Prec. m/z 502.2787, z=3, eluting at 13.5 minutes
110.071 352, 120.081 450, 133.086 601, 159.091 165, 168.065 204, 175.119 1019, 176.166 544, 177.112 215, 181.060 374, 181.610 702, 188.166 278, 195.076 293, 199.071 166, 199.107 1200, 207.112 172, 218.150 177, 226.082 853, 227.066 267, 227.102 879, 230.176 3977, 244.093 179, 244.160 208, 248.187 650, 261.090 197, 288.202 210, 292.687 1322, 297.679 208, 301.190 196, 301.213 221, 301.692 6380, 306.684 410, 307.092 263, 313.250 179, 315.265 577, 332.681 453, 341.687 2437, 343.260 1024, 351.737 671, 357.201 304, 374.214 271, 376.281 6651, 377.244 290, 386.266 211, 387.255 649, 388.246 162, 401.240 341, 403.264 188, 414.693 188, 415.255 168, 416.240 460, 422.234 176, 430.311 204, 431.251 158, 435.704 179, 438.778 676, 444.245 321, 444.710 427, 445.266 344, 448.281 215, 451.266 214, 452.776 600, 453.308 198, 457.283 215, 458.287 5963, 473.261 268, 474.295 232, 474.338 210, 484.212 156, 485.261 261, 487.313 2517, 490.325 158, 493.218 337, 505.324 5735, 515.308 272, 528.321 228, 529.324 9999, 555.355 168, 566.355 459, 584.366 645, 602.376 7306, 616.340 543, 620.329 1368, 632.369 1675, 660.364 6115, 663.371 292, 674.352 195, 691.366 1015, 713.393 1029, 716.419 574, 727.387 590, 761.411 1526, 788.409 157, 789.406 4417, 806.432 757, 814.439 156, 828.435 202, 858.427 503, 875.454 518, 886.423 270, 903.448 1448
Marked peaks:
376.281,y1+ +K(tmt)
505.324,y2+ +E
602.376,y3+ +P
301.692,y3++
716.419,y4+ +N
343.260,b1+ +(tmt)-L
458.287,b2+ +D
529.324,b3+ +A
660.364,b4+ +M
789.406,b5+ +E
903.448,b6+ +N
487.313,y2-H2O+
244.160,y2-H2O++
584.366,y3-H2O+
292.687,y3-H2O++
828.435,y5-NH3+
886.423,b6-NH3+
315.265,a1+
632.369,a4+
761.411,a5+
875.454,a6+
244.093,internal EN
ID: (tmt)-LDAMENPEK(tmt) 99%
Elemental formula: C59[13C]8H111N13[15N]2O21S
Theoretical neutral mass: 1503.8009 Da
Precursor mass error: +8.9 ppm
Intensity explained: 65%
From protein: Formate acetyltransferase 1 (pflB, P09373)
Protein's organism: Escherichia coli
Specificity: one end was not made by the enzyme

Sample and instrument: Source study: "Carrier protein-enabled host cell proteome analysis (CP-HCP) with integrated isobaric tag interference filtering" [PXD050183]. Species: Escherichia coli. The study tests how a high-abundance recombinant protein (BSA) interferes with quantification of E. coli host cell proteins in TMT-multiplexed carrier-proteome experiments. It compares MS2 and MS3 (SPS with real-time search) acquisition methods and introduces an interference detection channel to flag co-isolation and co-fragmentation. Recorded for this sample: strain: DH5-alpha; material: cell lysate digest; medium: LB broth. Protein digestion was performed with trypsin. Which instrument and fragmentation? Orbitrap Fusion and HCD.